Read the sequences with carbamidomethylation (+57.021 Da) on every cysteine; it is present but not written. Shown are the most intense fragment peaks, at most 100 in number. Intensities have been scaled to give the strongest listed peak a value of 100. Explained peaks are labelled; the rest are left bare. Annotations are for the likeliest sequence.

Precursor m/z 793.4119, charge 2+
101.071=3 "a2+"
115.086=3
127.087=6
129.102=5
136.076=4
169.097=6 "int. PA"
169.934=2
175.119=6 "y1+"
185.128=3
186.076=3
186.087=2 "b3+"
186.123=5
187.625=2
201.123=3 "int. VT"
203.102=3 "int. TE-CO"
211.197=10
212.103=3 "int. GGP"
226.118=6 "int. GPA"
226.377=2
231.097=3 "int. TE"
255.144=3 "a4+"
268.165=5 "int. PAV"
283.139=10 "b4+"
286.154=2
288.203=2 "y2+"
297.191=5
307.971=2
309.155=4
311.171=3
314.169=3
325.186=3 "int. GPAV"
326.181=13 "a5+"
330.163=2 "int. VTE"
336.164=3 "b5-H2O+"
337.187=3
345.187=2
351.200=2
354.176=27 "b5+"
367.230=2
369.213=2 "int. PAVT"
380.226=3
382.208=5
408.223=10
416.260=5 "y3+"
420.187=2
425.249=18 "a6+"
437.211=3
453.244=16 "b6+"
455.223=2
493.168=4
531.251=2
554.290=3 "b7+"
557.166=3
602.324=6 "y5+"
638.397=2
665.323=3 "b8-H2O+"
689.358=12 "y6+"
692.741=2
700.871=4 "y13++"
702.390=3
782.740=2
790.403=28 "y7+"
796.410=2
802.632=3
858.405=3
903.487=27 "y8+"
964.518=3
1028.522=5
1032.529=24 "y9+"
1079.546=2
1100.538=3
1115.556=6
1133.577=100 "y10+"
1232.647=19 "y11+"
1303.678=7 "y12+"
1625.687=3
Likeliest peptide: AGGPAVTELTSGEQLR (99%)
Modified residues: none
Formula: C66H112N20O25
Precursor mass error: -0.9 ppm
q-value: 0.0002
Protein match: Protein disulfide-isomerase TMX3-like (LOC116297846, A0A6P8I095)
Neutral mass: 1584.809 Da

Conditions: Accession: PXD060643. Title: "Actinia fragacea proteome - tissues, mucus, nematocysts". Organism: Actinia fragacea. Digest: trypsin. Instrument | Q Exactive HF.